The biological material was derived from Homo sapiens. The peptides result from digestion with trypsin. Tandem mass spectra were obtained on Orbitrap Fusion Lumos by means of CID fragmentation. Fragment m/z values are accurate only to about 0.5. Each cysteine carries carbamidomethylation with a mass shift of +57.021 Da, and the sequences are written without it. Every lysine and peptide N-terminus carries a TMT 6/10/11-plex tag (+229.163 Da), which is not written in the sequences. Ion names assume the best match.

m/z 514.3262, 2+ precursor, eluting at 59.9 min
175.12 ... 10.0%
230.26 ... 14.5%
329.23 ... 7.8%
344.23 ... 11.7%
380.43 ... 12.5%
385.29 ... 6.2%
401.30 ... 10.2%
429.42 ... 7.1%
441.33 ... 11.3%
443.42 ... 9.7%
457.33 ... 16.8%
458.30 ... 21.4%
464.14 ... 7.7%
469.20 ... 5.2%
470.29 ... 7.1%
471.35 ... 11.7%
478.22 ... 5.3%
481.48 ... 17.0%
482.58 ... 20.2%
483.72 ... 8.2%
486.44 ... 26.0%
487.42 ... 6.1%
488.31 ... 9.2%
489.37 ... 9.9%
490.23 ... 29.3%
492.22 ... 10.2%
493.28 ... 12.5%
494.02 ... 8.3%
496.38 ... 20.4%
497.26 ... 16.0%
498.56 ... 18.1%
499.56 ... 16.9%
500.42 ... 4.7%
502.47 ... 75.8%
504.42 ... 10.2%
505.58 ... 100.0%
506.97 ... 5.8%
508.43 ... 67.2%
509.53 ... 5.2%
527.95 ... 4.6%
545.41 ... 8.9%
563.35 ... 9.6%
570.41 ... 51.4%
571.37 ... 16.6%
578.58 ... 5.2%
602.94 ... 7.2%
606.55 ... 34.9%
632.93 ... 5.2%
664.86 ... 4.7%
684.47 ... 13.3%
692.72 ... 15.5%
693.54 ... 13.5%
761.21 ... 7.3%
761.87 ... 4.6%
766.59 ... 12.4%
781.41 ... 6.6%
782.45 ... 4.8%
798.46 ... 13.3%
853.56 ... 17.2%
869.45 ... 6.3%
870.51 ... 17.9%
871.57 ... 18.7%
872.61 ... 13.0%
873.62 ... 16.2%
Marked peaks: 505.58: precursor-H2O++ | 570.41: b3+ | 458.30: y4+ | 853.56: b6+ | 457.33: b2+ | 571.37: y5+ | 684.47: y6+ | 766.59: b5+ | 344.23: b1+ | 175.12: y1+ | 429.42: a2+
Top candidate: NLIPVSR
Assignment confidence: 75%
Next best: VQIPVSR [20%]
The evidence is split between these peptides.